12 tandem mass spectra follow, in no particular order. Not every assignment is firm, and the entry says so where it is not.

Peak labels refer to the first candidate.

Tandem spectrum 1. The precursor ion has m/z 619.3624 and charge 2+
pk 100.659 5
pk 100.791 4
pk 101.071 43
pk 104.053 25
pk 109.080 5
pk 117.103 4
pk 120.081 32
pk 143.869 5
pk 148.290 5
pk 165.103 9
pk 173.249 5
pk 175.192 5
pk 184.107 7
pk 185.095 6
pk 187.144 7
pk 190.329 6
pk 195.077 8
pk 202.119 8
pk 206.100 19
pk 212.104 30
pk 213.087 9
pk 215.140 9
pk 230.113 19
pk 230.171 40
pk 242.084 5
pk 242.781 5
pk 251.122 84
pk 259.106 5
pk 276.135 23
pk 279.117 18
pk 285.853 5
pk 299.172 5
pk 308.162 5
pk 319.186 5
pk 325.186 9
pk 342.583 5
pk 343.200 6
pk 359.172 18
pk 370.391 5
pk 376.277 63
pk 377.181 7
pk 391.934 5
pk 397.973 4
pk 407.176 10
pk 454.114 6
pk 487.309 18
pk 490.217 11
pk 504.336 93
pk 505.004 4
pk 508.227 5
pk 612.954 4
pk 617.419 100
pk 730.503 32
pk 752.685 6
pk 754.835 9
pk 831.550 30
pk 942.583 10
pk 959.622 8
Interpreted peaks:
ion	m/z
y1 +K(tmt)	376.277
y2 +Q	504.336
y3 +I	617.419
y4 +L	730.503
y5 +T	831.550
b2 +MF	279.117
b3 +Q	407.176
b4 +T	508.227
y2-NH3	487.309
y6-NH3	942.583
b4-H2O	490.217
a2	251.122
int(TL-CO)	187.144
int(QT-CO)	202.119
int(QT-H2O)	212.104
int(TL)	215.140
int(QT)	230.113
int(FQ)	276.135
int(QTL-H2O)	325.186
int(QTL)	343.200
int(FQT-H2O)	359.172
int(FQT)	377.181
Imm-Q	101.071
Imm-M	104.053
Imm-F	120.081
tag ion	230.171
Potential peptides:
1. MFQTLIQK(tmt) (firm, 99%)
Precursor mass error: -0.1 ppm
Backbone bonds with an ion: 6 of 7

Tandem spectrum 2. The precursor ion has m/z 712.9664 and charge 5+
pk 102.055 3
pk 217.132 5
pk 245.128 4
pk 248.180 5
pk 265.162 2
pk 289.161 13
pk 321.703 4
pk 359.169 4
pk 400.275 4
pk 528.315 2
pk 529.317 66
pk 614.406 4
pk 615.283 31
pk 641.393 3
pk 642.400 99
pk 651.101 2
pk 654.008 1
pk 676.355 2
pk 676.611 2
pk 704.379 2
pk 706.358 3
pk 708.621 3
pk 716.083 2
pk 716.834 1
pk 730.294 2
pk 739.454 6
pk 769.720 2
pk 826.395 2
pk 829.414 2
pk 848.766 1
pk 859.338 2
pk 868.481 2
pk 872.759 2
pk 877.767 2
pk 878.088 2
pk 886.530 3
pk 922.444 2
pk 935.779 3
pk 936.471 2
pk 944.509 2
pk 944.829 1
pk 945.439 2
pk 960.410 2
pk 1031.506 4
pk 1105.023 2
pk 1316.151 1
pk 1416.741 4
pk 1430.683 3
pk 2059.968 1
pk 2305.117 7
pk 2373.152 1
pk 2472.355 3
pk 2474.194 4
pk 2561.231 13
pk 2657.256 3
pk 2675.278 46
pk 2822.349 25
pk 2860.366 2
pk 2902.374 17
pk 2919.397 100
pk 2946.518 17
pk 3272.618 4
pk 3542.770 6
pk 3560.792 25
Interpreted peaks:
ion	m/z
y18	2373.152
y19 +T	2474.194
y20 +S	2561.231
y21 +N	2675.278
y22 +F	2822.349
y23 +P	2919.397
b2 +(tmt)-VA	400.275
b3 +E	529.317
b4 +I	642.400
b5 +P	739.454
b6 +F	886.530
y21-H2O	2657.256
y23-NH3	2902.374
a4	614.406
parent	3560.792
int(PF-CO)	217.132
int(PF)	245.128
int(PFN)	359.169
Imm-E	102.055
Potential peptides:
1. (tmt)-VAEIPFNSTNK(tmt)YQM(ox)SIHLLEDNSEAHV (good, 90%)
Precursor mass error: -1.9 ppm
Backbone bonds with an ion: 8 of 26
Specificity: one end was not made by the enzyme

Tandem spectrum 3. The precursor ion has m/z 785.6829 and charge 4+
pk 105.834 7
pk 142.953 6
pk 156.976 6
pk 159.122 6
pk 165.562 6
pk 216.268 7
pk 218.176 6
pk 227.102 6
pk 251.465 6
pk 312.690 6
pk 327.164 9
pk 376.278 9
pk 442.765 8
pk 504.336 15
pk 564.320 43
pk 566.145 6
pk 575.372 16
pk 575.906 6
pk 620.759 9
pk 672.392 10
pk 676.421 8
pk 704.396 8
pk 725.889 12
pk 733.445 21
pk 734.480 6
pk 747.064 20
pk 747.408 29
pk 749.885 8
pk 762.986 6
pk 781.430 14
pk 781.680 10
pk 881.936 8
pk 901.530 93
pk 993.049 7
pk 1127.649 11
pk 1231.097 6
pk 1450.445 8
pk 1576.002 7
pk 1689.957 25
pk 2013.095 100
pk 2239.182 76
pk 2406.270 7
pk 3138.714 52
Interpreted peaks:
ion	m/z
y1 +K(tmt)	376.278
y2 +Q	504.336
y3 +A	575.372
y4 +T	676.421
y5 +G	733.445
y7 +PA	901.530
y9^2+ +PE	564.320
y12^2+ +PPE	725.889
b11	1689.957
b14 +PPE	2013.095
b16 +PE	2239.182
b16^3+	747.064
parent-NH3^4+	781.430
int(PE)	227.102
parent-NH3^4+ 13C	781.680
Potential peptides:
1. (tmt)-K(lac)TSNSVEK(tmt)TPSPPEPEPAGTAQK(tmt) (tentative, 40%)

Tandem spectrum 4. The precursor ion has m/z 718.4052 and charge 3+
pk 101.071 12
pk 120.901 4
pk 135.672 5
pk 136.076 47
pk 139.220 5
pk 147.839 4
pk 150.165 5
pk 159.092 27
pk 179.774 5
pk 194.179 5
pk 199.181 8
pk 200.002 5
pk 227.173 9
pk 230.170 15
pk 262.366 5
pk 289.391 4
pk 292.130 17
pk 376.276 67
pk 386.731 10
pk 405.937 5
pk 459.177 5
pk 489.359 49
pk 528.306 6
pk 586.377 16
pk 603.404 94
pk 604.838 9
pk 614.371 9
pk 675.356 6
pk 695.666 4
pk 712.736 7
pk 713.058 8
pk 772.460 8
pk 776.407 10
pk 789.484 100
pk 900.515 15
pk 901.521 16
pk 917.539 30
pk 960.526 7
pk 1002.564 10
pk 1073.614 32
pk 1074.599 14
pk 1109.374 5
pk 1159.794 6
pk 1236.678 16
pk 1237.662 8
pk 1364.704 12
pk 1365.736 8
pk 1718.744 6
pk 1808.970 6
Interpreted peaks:
ion	m/z
y1 +K(tmt)	376.276
y2 +L	489.359
y3 +N	603.404
y4 +W	789.484
y5 +Q	917.539
b2 +LL	227.173
b6	901.521
b7 +T	1002.564
b8 +A	1073.614
b9 +Y	1236.678
b10 +Q	1364.704
y3-NH3	586.377
y4-NH3	772.460
y4-NH3^2+	386.731
y5-NH3	900.515
y9-H2O^2+	675.356
b8-H2O^2+	528.306
a2	199.181
parent-NH3^3+	712.736
int(YQ)	292.130
Imm-Q	101.071
Imm-Y	136.076
Imm-W	159.092
tag ion	230.170
Potential peptides:
1. LLDK(tmt)SDTAYQWNLK(tmt) (firm, 99%)
Precursor mass error: +0.2 ppm
Backbone bonds with an ion: 9 of 13

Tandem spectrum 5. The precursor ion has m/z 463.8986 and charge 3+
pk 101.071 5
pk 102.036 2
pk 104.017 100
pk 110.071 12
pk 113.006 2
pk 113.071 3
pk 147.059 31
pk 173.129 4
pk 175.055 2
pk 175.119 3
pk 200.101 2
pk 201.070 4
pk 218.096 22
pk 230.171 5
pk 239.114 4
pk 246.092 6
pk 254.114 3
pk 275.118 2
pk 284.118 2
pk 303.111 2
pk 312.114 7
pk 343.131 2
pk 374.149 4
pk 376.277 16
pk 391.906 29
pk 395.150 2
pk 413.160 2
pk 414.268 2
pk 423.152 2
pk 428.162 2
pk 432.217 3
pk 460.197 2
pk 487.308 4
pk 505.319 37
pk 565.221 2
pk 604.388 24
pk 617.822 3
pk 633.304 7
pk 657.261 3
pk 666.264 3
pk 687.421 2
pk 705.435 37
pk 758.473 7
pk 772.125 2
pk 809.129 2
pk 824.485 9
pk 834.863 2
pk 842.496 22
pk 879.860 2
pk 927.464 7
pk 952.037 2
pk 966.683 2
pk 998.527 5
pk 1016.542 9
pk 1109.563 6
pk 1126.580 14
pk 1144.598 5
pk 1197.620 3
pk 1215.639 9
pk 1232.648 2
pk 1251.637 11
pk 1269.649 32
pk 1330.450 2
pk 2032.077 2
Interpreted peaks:
ion	m/z
y1 +K(tmt)	376.277
y2 +E	505.319
y3 +V	604.388
y4 +T	705.435
y5 +H	842.496
y6 +C(pam)	1016.542
y7 +Q	1144.598
y8 +A	1215.639
b2 +C(pam)A	246.092
b3 +Q	374.149
b5^2+ +C(pam)H	343.131
y2-H2O	487.308
y4-H2O	687.421
y5-H2O	824.485
y6-H2O	998.527
y7-H2O	1126.580
y8-H2O	1197.620
a1	147.059
a2	218.096
int(AQ)	200.101
int(HT)	239.114
int(QC(pam)-CO)	275.118
int(C(pam)H-CO)	284.118
int(QC(pam))	303.111
int(C(pam)H)	312.114
int(C(pam)HT-H2O)	395.150
int(C(pam)HT)	413.160
Imm-Q	101.071
Imm-H	110.071
tag ion	230.171
Potential peptides:
1. C(pam)AQC(pam)HTVEK(tmt) (firm, 99%)
Precursor mass error: -0.3 ppm
Backbone bonds with an ion: 8 of 8

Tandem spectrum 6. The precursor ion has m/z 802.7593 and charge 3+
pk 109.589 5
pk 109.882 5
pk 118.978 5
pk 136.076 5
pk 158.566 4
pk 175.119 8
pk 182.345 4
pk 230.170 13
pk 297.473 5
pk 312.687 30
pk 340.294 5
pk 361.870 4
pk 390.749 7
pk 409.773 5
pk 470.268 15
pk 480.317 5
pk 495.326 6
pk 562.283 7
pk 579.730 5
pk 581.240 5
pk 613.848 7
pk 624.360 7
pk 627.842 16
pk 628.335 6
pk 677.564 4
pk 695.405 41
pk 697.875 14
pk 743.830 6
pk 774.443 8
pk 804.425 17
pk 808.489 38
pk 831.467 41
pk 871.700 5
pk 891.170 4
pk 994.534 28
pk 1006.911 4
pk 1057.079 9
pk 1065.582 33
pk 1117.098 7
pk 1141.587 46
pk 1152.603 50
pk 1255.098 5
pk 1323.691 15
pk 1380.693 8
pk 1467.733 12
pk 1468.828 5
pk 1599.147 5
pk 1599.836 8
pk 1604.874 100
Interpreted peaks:
ion	m/z
y1 +R	175.119
y7	774.443
y8 +G	831.467
y9 +Y	994.534
y10 +A	1065.582
y11 +S	1152.603
y14 +SDL	1467.733
b2 +K(tmt)H	495.326
b3 +E	624.360
b3^2+	312.687
b4 +A	695.405
b5 +L	808.489
b6^2+ +M	470.268
b8 +SD	1141.587
b9^2+ +L	627.842
b10-H2O	1323.691
b11-H2O^2+	697.875
Imm-Y	136.076
tag ion	230.170
Potential peptides:
1. K(tmt)HEALMSDLSAYGSSIQALR (firm, 98%)
Precursor mass error: -0.6 ppm
Backbone bonds with an ion: 12 of 19

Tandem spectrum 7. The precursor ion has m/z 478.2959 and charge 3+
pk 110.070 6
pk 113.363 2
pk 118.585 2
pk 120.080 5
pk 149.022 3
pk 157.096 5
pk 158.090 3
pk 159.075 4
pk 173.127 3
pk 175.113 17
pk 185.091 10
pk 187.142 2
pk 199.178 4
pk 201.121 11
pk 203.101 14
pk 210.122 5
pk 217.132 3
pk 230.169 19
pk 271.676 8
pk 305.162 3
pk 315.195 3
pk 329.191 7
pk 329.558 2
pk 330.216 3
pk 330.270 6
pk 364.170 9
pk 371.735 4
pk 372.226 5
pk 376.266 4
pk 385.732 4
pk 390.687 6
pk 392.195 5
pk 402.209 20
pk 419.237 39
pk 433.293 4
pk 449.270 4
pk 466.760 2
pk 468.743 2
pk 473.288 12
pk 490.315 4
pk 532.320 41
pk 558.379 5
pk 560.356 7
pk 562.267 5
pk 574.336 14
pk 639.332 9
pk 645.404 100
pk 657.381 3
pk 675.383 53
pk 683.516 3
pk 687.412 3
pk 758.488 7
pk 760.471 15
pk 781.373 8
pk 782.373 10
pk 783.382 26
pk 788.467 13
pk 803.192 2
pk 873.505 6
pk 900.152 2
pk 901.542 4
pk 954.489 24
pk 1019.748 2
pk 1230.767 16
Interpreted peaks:
ion	m/z
y3 +PFR	419.237
y3^2+	210.122
y4 +L	532.320
y5 +I	645.404
y6 +I	758.488
y7 +D	873.505
y8 +K(tmt)	1230.767
b2 +TT	203.101
b3 +K(tmt)	560.356
b4 +D	675.383
b5 +I	788.467
b6 +I	901.542
y1-NH3	158.090
y2-NH3	305.162
y3-NH3	402.209
b2-H2O	185.091
b3-H2O^2+	271.676
b4-H2O^2+	329.191
b5-H2O^2+	385.732
a5	760.471
int(K(tmt)D)	473.288
int(TK(tmt)D)	574.336
Imm-F	120.080
tag ion	230.169
Potential peptides:
1. TTK(tmt)DIILPFR (firm, 99%)
Precursor mass error: +0.4 ppm
Backbone bonds with an ion: 6 of 9

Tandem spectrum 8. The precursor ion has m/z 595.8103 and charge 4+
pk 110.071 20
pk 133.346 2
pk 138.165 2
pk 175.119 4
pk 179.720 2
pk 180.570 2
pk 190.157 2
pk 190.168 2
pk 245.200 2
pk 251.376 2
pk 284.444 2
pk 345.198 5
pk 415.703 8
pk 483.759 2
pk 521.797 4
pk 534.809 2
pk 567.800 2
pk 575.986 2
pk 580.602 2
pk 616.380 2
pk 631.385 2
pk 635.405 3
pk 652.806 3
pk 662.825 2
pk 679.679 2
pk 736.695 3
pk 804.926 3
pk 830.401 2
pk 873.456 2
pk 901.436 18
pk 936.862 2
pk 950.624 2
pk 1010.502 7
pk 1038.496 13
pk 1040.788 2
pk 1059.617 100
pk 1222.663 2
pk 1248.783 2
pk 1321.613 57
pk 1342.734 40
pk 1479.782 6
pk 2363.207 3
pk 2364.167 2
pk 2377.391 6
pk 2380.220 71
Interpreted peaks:
ion	m/z
y1 +R	175.119
y5	635.405
y9	1059.617
y12 +PAD	1342.734
y13 +H	1479.782
b1 +(tmt)-N(deam)	345.198
b5	830.401
b6 +A	901.436
b7 +H	1038.496
b10 +PAD	1321.613
y9-NH3^2+	521.797
a7	1010.502
parent	2380.220
Imm-H	110.071
Potential peptides:
1. (tmt)-N(deam)NWQGAHPADPGNRPHLIR (good, 85%)
Precursor mass error: -1.1 ppm
Backbone bonds with an ion: 7 of 18

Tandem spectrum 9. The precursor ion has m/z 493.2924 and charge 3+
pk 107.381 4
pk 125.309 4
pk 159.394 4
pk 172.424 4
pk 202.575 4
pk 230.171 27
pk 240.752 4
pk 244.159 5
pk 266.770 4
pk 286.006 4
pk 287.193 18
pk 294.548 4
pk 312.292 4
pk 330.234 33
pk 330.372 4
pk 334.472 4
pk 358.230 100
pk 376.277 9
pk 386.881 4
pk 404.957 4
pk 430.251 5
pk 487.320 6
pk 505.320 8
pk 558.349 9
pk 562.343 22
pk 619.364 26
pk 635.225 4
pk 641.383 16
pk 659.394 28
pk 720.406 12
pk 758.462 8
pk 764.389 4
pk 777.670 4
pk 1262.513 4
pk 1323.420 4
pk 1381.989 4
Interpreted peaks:
ion	m/z
y1 +K(tmt)	376.277
y2 +Q(deam)	505.320
y3 +G	562.343
y4 +G	619.364
y5 +T	720.406
b1 +(tmt)-G	287.193
b4 +LSA	558.349
b5 +T	659.394
b6 +V	758.462
b5-H2O	641.383
tag ion	230.171
Potential peptides:
1. (tmt)-GLSATVTGGQ(deam)K(tmt) (firm, 99%)
Precursor mass error: +0.0 ppm
Backbone bonds with an ion: 8 of 10

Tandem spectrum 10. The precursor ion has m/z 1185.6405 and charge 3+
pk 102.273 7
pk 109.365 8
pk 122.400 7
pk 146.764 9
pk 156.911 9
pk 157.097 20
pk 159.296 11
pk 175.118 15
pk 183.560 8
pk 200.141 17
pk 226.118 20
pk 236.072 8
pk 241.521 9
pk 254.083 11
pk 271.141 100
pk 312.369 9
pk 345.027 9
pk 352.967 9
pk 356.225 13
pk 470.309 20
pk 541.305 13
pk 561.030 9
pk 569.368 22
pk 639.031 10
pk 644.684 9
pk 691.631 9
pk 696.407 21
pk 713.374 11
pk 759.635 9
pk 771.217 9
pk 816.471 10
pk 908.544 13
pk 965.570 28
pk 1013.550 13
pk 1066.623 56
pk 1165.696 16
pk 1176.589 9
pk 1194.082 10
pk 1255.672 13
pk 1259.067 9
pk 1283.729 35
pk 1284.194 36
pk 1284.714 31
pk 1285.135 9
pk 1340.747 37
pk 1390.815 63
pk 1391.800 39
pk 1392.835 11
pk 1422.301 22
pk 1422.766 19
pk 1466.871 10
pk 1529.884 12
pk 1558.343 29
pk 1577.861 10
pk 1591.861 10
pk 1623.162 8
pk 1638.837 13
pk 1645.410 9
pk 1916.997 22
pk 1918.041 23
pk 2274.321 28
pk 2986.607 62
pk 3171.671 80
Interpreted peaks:
ion	m/z
y1 +R	175.118
y4 +PVV	470.309
y5 +V	569.368
y8 +PIE	908.544
y9 +G	965.570
y10 +T	1066.623
y11 +V	1165.696
y13 +PQ	1390.815
y19	2274.321
y21^2+ +YE	1283.729
y25	2986.607
y28 +GGA	3171.671
b2 +GV	157.097
b3 +N	271.141
b14	1638.837
b29^2+	1591.861
y3-NH3	356.225
y28-NH3^2+	1577.861
int(PQ)	226.118
Potential peptides:
1. GVNIGGAGSYIYEK(tmt)PQTEAPQVTGPIEVPVVR (firm, 99%)
Precursor mass error: +0.4 ppm
Backbone bonds with an ion: 16 of 31

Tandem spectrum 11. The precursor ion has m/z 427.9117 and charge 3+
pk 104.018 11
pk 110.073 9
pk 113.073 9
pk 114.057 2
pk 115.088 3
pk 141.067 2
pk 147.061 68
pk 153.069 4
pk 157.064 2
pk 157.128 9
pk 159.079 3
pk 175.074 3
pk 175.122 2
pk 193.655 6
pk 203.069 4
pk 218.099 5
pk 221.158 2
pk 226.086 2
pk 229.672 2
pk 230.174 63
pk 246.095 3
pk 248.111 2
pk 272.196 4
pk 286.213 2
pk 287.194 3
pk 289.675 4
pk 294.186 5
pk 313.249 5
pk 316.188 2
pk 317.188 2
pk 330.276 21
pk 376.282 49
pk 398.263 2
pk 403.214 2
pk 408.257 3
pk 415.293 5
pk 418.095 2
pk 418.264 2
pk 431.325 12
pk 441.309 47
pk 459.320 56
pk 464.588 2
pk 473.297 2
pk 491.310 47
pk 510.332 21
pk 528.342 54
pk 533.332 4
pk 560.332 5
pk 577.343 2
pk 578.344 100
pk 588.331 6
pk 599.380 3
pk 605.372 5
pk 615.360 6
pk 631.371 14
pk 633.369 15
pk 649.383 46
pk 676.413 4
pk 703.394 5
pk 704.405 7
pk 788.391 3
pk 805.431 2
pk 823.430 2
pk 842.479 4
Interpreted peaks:
ion	m/z
y1 +K(tmt)	376.282
y2 +D	491.310
y3 +S	578.344
y3^2+	289.675
y4 +A	649.383
y5 +C(pam)	823.430
b2 +K(tmt)T	459.320
b3 +C(pam)	633.369
b3^2+	317.188
b4 +A	704.405
y2-H2O	473.297
y3-H2O	560.332
y4-H2O	631.371
y4-H2O^2+	316.188
y5-H2O^2+	403.214
b2-H2O	441.309
b2-H2O^2+	221.158
b3-H2O	615.360
a1	330.276
a2	431.325
a3	605.372
a4	676.413
int(AS-H2O)	141.067
int(AS)	159.079
int(SD-CO)	175.074
int(SD)	203.069
int(C(pam)A-CO)	218.099
int(C(pam)A)	246.095
tag ion	230.174
Potential peptides:
1. K(tmt)TC(pam)ASDK(tmt) (fair, 80%)

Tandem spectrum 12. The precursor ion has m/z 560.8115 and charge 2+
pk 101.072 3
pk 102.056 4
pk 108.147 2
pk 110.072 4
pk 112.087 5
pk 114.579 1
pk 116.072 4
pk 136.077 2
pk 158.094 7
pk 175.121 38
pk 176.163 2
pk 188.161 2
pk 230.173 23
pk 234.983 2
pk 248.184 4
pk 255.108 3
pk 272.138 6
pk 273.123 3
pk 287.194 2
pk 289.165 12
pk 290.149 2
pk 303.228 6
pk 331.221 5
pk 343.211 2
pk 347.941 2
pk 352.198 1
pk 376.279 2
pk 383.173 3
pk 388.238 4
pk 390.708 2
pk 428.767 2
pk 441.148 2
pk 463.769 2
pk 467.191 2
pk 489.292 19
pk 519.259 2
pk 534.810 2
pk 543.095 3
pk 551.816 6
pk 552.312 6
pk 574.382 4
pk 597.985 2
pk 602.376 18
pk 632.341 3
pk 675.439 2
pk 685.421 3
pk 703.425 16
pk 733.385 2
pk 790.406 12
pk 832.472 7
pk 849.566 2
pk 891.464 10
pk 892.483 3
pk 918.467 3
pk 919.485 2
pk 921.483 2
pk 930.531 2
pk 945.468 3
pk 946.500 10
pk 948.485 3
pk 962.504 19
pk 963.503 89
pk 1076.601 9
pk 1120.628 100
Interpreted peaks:
ion	m/z
y1 +R	175.121
y2 +N(deam)	290.149
y4 +TQ	519.259
y5 +L	632.341
y6 +T	733.385
y7 +G	790.406
b1 +(tmt)-T	331.221
b2 +G	388.238
b3 +T	489.292
b4 +L	602.376
b5 +T	703.425
b7 +QN(deam)	946.500
y1-NH3	158.094
y2-H2O	272.138
y2-NH3	273.123
b5-H2O	685.421
a1	303.228
a4	574.382
parent-H2O^2+	551.816
parent	1120.628
Imm-Q	101.072
Imm-R-NH3	112.087
tag ion	230.173
Potential peptides:
1. (tmt)-TGTLTQN(deam)R (fair, 65%)
2. (tmt)-TGTLTQ(deam)NR (speculative, 35%)
Positional isomers that this scan does not fully resolve.

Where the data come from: The biological material was derived from Mus musculus. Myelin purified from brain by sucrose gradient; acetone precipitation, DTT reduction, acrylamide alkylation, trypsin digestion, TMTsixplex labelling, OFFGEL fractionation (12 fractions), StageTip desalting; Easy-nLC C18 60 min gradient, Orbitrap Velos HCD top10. The digest was prepared with trypsin. The peptides were measured on LTQ Orbitrap Velos. The software merged each recognised isotope cluster into one peak at charge 1.